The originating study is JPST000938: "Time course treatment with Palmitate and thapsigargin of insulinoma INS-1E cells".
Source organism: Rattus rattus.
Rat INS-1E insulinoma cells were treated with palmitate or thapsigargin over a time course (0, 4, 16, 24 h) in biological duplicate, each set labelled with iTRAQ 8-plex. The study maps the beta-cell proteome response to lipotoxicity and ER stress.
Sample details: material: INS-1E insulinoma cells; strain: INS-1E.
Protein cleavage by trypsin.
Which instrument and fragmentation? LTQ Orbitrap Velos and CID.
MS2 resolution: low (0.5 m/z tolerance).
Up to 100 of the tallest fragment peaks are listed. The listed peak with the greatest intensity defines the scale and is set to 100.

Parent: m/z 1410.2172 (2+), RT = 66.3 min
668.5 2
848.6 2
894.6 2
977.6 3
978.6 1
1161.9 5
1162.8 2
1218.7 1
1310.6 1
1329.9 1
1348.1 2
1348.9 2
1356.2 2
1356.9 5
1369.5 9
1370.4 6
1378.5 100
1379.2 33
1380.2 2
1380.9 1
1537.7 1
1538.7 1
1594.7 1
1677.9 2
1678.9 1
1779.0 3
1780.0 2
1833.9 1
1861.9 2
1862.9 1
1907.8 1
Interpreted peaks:
1861.9 → b14+
1537.7 → b10+
1594.7 → b11+
1862.9 → b14+ iso1
1538.7 → b10+ iso1
Candidates:
* [iTRAQ8plex]-EREEETPAYQGPGIPELLSPM[Oxidation]R (60%)
* anything else (40%)
Observed mass: 2818.420 Da